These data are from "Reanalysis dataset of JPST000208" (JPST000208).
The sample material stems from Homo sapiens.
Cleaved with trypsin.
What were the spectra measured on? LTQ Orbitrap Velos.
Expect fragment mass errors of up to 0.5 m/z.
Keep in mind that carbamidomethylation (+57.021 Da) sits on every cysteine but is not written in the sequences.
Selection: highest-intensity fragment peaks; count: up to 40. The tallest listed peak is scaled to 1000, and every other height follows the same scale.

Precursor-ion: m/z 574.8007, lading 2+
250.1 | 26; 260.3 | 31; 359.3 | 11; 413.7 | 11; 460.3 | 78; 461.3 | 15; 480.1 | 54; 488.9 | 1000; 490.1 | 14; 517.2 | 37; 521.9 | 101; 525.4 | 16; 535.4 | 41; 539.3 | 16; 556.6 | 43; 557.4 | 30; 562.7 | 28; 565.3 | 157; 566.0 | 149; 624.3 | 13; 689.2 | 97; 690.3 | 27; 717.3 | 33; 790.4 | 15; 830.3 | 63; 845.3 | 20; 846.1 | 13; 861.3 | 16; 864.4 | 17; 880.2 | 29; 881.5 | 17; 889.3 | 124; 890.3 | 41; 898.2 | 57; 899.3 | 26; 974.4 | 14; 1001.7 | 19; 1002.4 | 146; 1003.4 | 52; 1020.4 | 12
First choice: GDSGTRDTVLK [very high]
Modified residues: none
Calculated mass: 1147.5833 Da
Precursor mass error: +3.1 ppm
Explained intensity: 65%
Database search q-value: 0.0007
Observed mass: 1147.587 Da
Fragment ions:
250.1 | 26 [n/a]; 260.3 | 31 [y2+]; 359.3 | 11 [n/a]; 413.7 | 11 [n/a]; 460.3 | 78 [y4+]; 461.3 | 15 [y4+ 13C]; 480.1 | 54 [n/a]; 488.9 | 1000 [y9++]; 490.1 | 14 [n/a]; 517.2 | 37 [n/a]; 521.9 | 101 [n/a]; 525.4 | 16 [n/a]; 535.4 | 41 [n/a]; 539.3 | 16 [n/a]; 556.6 | 43 [n/a]; 557.4 | 30 [n/a]; 562.7 | 28 [n/a]; 565.3 | 157 [n/a]; 566.0 | 149 [precursor-H2O++]; 624.3 | 13 [n/a]; 689.2 | 97 [b7+]; 690.3 | 27 [b7+ 13C]; 717.3 | 33 [n/a]; 790.4 | 15 [n/a]; 830.3 | 63 [n/a]; 845.3 | 20 [n/a]; 846.1 | 13 [n/a]; 861.3 | 16 [n/a]; 864.4 | 17 [n/a]; 880.2 | 29 [n/a]; 881.5 | 17 [n/a]; 889.3 | 124 [b9+]; 890.3 | 41 [b9+ 13C]; 898.2 | 57 [n/a]; 899.3 | 26 [n/a]; 974.4 | 14 [n/a]; 1001.7 | 19 [n/a]; 1002.4 | 146 [b10+]; 1003.4 | 52 [b10+ 13C]; 1020.4 | 12 [n/a]